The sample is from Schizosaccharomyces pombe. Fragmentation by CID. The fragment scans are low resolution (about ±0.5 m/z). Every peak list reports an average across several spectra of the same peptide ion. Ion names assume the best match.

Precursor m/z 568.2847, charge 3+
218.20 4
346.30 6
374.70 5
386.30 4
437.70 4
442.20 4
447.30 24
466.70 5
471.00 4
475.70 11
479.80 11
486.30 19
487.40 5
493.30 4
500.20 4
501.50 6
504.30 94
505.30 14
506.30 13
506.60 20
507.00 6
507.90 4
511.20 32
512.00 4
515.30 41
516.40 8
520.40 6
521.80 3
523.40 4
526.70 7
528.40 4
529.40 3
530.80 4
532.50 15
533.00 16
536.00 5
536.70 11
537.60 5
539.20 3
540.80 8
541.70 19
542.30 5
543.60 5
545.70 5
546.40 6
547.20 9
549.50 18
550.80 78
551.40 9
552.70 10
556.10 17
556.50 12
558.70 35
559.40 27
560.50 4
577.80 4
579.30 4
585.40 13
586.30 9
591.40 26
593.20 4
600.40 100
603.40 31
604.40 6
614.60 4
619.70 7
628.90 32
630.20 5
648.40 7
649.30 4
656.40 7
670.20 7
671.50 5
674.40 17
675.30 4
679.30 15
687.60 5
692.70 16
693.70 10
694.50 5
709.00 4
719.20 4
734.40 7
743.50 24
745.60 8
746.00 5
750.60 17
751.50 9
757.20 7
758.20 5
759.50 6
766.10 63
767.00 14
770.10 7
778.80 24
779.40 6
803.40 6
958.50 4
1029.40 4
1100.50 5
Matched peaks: 600.40 is b12 2+ | 504.30 is y5 | 550.80 is b11 2+ | 515.30 is b10 2+ | 628.90 is b13 2+ | 603.40 is y6 | 591.40 is b12-H2O 2+ | 447.30 is y4 | 778.80 is b16 2+ | 743.50 is b15 2+ | 506.60 is y15 3+ or b10-H2O 2+ | 541.70 is b11-H2O 2+ | 486.30 is y5-H2O | 549.50 is y16 3+ | 674.40 is y7 | 679.30 is b14 2+ | 505.30 is y5 isotope | 585.40 is y6-H2O | 479.80 is b9 2+ | 656.40 is y7-H2O | 346.30 is y3 | 604.40 is y6 isotope | 1100.50 is b11 | 487.40 is y5-H2O isotope | 218.20 is y2 | 1029.40 is b10 | 675.30 is y7 isotope | 958.50 is b9
Shortlist: {"GEHLSYAEAAAVGTQAK": "99%"}
Modified residues: none
Calculated monoisotopic mass: 1701.8322 Da
Matched intensity: 52%
Cleavages seen: 9 of 16
Protein match: Protein cwh43 (cwh43, Q9HDZ2)
Location: 244-260